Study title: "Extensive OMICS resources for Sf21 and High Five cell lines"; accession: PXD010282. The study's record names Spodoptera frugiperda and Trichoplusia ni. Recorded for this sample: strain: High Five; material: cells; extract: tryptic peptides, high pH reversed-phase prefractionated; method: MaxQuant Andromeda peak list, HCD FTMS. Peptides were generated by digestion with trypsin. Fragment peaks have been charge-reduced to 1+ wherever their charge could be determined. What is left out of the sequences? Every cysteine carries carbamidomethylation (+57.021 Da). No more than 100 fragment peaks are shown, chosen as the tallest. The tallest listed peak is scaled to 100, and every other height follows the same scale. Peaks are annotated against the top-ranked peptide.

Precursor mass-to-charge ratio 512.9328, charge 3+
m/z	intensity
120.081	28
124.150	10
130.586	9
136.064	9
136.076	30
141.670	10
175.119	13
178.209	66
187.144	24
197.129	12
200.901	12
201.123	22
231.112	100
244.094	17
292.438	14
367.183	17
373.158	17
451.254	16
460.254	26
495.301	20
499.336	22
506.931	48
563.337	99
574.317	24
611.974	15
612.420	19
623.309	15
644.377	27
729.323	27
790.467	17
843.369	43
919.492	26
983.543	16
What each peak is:
y4: 563.337
precursor-H2O^3: 506.931
b7-H2O: 843.369
imm F: 120.081
b6-H2O: 729.323
y7: 919.492
y7^2: 460.254
y9^2: 574.317
y4-CH4SO: 499.336
y5-CH4SO: 612.420
b3-NH3: 373.158
internal-NE: 244.094
y6: 790.467
y7-H2O^2: 451.254
Best hit: QFNEVENIIM(ox)RK
P(correct): 90%
Lower-ranked matches: none
Modified residues: oxidation on M10 | Molecular formula: C66H109N19O21S | Precursor mass error: -0.0 ppm | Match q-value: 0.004 | Species: Trichoplusia ni | Precursor neutral mass: 1535.777 Da | Residues whose order the peaks leave open: Q1-N3, E4-V5, N7-I8, I9-K12